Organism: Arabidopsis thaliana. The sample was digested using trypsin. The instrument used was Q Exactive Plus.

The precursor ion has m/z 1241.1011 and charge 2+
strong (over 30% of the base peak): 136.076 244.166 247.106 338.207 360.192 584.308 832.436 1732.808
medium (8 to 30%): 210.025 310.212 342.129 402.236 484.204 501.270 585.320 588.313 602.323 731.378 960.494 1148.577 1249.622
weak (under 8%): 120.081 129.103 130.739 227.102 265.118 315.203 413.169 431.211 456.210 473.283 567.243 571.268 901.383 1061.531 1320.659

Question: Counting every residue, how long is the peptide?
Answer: The peptide has 23 residues.

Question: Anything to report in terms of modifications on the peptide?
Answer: Yes, as follows: cyclisation to pyroglutamate on the N-terminus.

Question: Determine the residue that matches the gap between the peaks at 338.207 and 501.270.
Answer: The gap equals 163.063 and corresponds to tyrosine (Y), which has a residue mass of 163.063.

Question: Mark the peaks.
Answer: 584.308 (b5-H2O) | 832.436 (y7) | 1732.808 (y17) | 338.207 (b3) | 136.076 (immonium Y) | 244.166 (y2) | 247.106 (internal YT-H2O) | 342.129 (internal PED) | 602.323 (b5) | 731.378 (b6-H2O) | 402.236 (y4) | 588.313 (y5) | 960.494 (y9) | 1148.577 (y11) | 310.212 (a3) | 1249.622 (y12) | 501.270 (b4) | 484.204 (internal PEDAA) | 265.118 (internal YT) | 1320.659 (y13) | 227.102 (internal PE) | 1061.531 (y10) | 413.169 (internal PEDA) | 315.203 (y3) | 129.103 (y1-H2O) | 431.211 (internal PFW) | 120.081 (immonium F)

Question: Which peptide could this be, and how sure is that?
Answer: (-17.03)-QLIYTFPEDAATSTGAPFWSAPK, 99%

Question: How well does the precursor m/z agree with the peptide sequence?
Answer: The calculated value is m/z 1241.1023, and the resulting error is -0.9 ppm.